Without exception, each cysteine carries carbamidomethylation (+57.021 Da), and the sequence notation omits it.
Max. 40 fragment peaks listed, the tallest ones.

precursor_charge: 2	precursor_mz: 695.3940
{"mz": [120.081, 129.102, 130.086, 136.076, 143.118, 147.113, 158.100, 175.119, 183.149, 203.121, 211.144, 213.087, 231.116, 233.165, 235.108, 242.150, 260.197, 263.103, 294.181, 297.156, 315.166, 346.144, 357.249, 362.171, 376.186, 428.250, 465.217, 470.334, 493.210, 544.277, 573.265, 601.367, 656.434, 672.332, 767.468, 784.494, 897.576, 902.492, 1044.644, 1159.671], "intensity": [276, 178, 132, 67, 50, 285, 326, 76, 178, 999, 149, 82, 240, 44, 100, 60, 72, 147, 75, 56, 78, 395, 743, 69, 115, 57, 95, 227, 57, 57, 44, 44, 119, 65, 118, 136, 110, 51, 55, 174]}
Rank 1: MVDFIQSVLPIK
ID confidence: very high, 99%
Mods: none | Calculated monoisotopic mass: 1388.7738 Da | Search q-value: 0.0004 | Neutral mass: 1388.773 Da
Labelled peaks:
Imm-F	120.081
y1-H2O	129.102
y1-NH3	130.086
y1	147.113
internal-LP-CO	183.149
a2	203.121
internal-LP	211.144
b2	231.116
internal-DF-CO	235.108
internal-IQ	242.150
y2	260.197
internal-DF	263.103
internal-QSV-H2O	297.156
internal-QSV	315.166
b3	346.144
y3	357.249
internal-VDF	362.171
internal-DFI	376.186
internal-IQSV	428.250
a4	465.217
y4	470.334
b4	493.210
y6	656.434
y7-NH3	767.468
y7	784.494
y8	897.576
y9	1044.644
y10	1159.671

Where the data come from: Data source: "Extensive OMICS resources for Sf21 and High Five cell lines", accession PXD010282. Organisms in this study: Spodoptera frugiperda and Trichoplusia ni. The digestion used trypsin. These are deconvoluted peaks, so an ion of higher charge, the precursor included, can appear at its 1+ m/z.